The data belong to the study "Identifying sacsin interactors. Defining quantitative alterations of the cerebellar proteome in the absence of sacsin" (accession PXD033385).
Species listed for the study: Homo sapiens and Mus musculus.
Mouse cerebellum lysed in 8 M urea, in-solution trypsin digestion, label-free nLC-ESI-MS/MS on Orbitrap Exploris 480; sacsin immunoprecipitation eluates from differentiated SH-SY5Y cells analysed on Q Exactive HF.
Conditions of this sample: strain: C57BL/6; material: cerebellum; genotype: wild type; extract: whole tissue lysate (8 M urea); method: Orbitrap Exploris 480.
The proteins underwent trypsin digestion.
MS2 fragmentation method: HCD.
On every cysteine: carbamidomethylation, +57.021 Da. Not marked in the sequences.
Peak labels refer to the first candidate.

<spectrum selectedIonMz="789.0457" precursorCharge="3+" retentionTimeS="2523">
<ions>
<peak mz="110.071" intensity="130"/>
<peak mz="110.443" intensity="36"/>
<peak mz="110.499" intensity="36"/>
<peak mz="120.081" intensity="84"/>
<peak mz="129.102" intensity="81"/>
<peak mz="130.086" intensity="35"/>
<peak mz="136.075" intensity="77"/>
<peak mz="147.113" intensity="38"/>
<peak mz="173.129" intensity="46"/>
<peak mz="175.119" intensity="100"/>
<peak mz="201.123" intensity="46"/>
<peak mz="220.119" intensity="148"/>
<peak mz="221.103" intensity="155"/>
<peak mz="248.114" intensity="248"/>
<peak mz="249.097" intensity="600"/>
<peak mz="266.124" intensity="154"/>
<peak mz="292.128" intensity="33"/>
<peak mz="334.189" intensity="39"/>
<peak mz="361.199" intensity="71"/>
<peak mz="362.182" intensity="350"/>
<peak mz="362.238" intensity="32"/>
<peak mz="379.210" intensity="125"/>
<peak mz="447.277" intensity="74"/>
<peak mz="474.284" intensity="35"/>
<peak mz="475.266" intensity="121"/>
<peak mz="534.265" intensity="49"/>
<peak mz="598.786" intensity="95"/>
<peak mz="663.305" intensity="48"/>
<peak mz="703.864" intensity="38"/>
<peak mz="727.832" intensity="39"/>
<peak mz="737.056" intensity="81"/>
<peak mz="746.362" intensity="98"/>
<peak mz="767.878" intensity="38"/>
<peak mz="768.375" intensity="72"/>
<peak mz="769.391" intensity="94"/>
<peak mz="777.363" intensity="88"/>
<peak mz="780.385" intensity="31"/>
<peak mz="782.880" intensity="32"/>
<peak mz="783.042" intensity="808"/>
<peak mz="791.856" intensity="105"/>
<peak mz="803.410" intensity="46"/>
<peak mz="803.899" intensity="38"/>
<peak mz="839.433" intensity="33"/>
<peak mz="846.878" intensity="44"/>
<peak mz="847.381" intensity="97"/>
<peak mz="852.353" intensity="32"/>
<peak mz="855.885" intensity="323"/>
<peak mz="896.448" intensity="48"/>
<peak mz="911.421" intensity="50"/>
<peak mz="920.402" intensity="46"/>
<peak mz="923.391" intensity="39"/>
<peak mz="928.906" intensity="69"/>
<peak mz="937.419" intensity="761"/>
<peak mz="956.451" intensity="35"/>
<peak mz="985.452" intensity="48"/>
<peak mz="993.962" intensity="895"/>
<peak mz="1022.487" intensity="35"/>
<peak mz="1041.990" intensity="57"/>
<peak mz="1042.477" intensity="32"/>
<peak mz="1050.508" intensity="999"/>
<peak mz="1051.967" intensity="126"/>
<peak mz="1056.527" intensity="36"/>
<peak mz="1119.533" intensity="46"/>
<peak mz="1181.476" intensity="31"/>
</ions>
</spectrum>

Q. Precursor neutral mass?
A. First m/z − 1.00728, then × 3: 2364.115 Da.

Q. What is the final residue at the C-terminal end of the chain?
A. Arginine, R.

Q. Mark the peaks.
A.
175.119  y1 +R
911.421  y7
534.265  y8++ +R
598.786  y9++ +E
663.305  y10++ +E
727.832  y11++ +E
791.856  y12++ +Q
855.885  y13++ +Q
937.419  y14++ +Y
993.962  y15++ +L
1050.508  y16++ +L
746.362  y17+++ +H
266.124  b2 +QH
379.210  b3 +L
846.878  y13-H2O++
847.381  y13-NH3++
928.906  y14-NH3++
985.452  y15-NH3++
1041.990  y16-NH3++
248.114  b2-H2O
249.097  b2-NH3
361.199  b3-H2O
362.182  b3-NH3
474.284  b4-H2O
475.266  b4-NH3
782.880  b12-H2O++
956.451  b15-NH3++
783.042  parent-H2O+++
292.128  int YQ
110.071  immonium H
120.081  immonium F
136.075  immonium Y

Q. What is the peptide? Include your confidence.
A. QHLLYQQEEERQAQFMMR 0.99